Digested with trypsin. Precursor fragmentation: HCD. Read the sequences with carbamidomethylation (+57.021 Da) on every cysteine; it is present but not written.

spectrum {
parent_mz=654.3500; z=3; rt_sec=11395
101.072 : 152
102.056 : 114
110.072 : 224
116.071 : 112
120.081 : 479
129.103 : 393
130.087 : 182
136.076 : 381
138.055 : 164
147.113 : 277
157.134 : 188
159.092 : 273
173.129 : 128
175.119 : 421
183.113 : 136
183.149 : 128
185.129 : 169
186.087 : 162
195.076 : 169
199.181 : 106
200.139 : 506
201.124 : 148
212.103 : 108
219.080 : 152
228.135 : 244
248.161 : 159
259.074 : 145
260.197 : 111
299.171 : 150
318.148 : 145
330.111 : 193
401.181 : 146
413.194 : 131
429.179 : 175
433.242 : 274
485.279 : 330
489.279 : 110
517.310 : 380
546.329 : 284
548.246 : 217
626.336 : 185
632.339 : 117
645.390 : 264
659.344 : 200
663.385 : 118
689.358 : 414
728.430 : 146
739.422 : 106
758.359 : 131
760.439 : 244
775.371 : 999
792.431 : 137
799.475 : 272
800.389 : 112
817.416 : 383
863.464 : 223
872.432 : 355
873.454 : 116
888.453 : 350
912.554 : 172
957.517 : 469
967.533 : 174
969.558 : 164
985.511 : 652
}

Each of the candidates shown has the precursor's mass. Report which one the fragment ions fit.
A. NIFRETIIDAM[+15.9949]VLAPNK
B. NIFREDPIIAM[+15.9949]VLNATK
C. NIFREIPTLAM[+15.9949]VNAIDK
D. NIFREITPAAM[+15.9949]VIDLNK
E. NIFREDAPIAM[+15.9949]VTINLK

B
Tally of matched b and y ions: 2 for A, 11 for B, 2 for C, 2 for D and 4 for E.

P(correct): 90%
Fragment assignments: 147.11 y1 | 248.16 y2 | 433.24 y4 | 546.33 y5 | 645.39 y6 | 792.43 y7 | 863.46 y8 | 228.14 b2 | 775.37 b6 | 872.43 b7 | 985.51 b8 | 129.10 y1-18 | 130.09 y1-17 | 116.07 y2-17^2+ | 728.43 y7-64 | 912.55 y9-64 | 200.14 a2 | 957.52 a8 | 299.17 internal-LNA | 318.15 internal-AM[+15.9949]V | 401.18 internal-RED | 548.25 internal-FRED | 102.06 imm(E) | 120.08 imm(F)
Probably mixed in: EM[+15.9949]AVVLLANLAQGDSLAAR (3+, m/z 653.35): 175.12 y1 | 517.31 y5 | 632.34 y6 | 659.34 b6 | 689.36 y7 | 817.42 y8 | 888.45 y9